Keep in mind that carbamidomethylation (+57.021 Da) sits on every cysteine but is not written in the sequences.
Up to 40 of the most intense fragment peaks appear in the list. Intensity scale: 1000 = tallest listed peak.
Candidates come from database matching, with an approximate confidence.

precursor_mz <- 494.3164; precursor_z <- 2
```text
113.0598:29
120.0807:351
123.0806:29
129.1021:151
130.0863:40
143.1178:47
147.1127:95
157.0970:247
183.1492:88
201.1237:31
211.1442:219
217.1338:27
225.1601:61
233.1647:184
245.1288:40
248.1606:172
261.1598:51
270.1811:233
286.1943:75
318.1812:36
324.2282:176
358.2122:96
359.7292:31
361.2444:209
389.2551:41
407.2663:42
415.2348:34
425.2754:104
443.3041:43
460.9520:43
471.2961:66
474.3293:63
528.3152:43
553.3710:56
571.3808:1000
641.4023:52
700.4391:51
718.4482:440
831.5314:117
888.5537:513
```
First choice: VGLFPLLTK
Confidence: almost certain, 99%
Other possibilities: none
Monoisotopic mass: 986.6165 Da
Precursor mass error: +1.8 ppm
Explained intensity: 92%
Backbone bonds with an ion: 8 of 8
Precursor neutral mass: 986.618 Da
Order not shown by the fragments: none
Fragment ions: y1 (147.1127), y2 (248.1606), y3 (361.2444), y4 (474.3293), y5 (571.3808), y5++ (286.1943), y6 (718.4482), y6++ (359.7292), y7 (831.5314), y8 (888.5537), b2 (157.0970), b3 (270.1811), y1-NH3 (130.0863), y5-H2O (553.3710), y6-H2O (700.4391), y7-H2O++ (407.2663), a2 (129.1021), int. PL-CO (183.1492), int. PL (211.1442), int. FP-CO (217.1338), int. LF-CO (233.1647), int. FP (245.1288), int. LF (261.1598), int. GLF (318.1812), int. PLL (324.2282), int. LFP (358.2122), int. GLFP (415.2348), int. PLLT (425.2754), int. LFPL (471.2961), immonium F (120.0807)

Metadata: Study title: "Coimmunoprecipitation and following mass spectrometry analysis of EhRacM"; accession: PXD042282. The sample comes from Entamoeba histolytica HM-1:IMSS. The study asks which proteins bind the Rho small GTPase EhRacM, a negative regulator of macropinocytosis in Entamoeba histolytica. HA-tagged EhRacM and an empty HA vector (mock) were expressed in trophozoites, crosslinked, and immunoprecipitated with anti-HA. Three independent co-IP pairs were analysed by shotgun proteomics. The sample: strain: HM-1:IMSS; material: trophozoites; genotype: HA-EhRacM overexpression; treatment: DSP crosslinking; medium: BIS medium; extract: anti-HA co-immunoprecipitation eluate. Cleavage enzyme: trypsin. Data were collected on Orbitrap Fusion Lumos.